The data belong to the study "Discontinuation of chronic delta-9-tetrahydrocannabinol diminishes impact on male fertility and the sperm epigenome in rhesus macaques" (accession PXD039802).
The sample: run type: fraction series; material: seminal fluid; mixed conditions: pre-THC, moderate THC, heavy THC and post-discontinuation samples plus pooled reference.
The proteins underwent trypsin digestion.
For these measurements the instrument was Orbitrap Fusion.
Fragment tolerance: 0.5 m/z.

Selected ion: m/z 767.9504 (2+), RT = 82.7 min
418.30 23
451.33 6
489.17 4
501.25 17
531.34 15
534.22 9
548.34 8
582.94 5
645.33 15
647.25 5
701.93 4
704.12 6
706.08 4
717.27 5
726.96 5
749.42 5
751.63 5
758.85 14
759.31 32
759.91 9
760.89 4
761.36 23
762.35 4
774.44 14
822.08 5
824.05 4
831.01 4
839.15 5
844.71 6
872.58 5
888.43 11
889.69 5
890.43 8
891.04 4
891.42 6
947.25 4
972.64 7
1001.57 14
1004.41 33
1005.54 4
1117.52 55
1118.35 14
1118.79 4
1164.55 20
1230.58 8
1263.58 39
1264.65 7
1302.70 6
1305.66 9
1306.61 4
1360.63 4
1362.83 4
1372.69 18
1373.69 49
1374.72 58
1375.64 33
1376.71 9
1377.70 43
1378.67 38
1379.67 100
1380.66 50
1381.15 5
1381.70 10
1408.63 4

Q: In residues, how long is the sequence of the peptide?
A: 10 residues in total.

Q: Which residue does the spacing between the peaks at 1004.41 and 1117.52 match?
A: The observed gap, 113.11, agrees with the residue mass of leucine or isoleucine (L/I), 113.08.

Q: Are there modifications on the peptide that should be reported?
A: Yes, it has a TMTpro tag on the N-terminus.

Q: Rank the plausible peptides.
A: (tmtpro)-LLNENLYVPR
Match probability: 0.99
Could also be: none

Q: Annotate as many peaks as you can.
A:
| m/z | ion |
|---|---|
| 418.30 | b1 |
| 531.34 | b2 |
| 534.22 | y4 |
| 645.33 | b3 |
| 647.25 | y5 |
| 759.31 | parent-18^2+ |
| 761.36 | y6 |
| 762.35 | y6 iso1 |
| 774.44 | b4 |
| 888.43 | b5 |
| 890.43 | y7 |
| 1001.57 | b6 |
| 1004.41 | y8 |
| 1005.54 | y8 iso1 |
| 1117.52 | y9 |
| 1118.35 | y9 iso1 |
| 1164.55 | b7 |
| 1263.58 | b8 |
| 1264.65 | b8 iso1 |
| 1360.63 | b9 |

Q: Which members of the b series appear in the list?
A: b1, b2, b3, b4, b5, b6, b7, b8 and b9.